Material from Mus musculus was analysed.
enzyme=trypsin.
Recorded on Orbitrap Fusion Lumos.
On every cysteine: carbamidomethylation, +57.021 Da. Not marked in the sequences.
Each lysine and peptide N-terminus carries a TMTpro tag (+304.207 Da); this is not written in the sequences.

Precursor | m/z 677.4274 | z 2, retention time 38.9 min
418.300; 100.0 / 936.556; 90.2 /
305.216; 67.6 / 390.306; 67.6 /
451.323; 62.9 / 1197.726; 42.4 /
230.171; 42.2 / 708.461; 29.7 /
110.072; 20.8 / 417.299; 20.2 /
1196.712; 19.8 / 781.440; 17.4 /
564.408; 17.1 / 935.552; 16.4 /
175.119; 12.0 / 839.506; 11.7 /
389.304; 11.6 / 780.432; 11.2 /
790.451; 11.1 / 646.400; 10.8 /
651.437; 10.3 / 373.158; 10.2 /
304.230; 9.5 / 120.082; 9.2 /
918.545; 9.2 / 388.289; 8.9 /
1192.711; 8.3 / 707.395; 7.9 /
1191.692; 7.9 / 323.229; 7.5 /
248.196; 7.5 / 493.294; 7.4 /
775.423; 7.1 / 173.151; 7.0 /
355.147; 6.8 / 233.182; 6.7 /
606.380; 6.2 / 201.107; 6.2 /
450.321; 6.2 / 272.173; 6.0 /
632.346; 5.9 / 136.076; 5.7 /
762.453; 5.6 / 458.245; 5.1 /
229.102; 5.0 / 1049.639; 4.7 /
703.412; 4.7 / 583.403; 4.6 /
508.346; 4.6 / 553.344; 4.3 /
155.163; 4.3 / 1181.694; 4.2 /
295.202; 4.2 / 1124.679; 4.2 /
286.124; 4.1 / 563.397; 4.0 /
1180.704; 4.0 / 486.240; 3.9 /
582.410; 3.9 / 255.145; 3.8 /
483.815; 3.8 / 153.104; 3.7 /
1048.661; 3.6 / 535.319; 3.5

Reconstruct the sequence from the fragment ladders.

From precursor m/z 677.4274 and charge 2+, the neutral mass comes to 1352.840 Da.

y series, read from the C-terminus, beginning at water plus a proton (19.018):
y1 451.323: +432.305 = K(+304.21)
y2 564.408: +113.085 = L/I
y3 651.437: +87.029 = S
y4 708.461: +57.024 = G
y5 839.506: +131.045 = M
y6 936.556: +97.050 = P
Final y -> MH+: 417.29 = L/I with the terminal +304.21

Take a proton (1.007) as the start and read the b series from the N-terminus:
b1 418.300: +417.293 = L/I with the terminal +304.21
b3 646.400: +228.100 = tentatively D + L/I, or E + V, or M + P, or N + N, order unknown
b4 703.412: +57.012 = G
b5 790.451: +87.039 = S
The whole peptide (MH+ - H2O) lies 545.39 above the last b ion, matching tentatively K(+304.21) + L/I, order unknown

The matching sequence is LPMGSIK, which has a calculated mass of 1352.835 Da. Telling L from I takes more than these masses.

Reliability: high
Peaks accounted for: 451.323: y1+, 564.408: y2+, 651.437: y3+, 708.461: y4+, 839.506: y5+, 936.556: y6+, 418.300: b1+, 646.400: b3+, 703.412: b4+, 790.451: b5+, 918.545: y6-H2O+, 390.306: a1+, 762.453: a5+, 201.107: int. PM-CO, 229.102: int. PM, 286.124: int. PMG, 373.158: int. PMGS, 486.240: int. PMGSI, 305.216: cleaved tag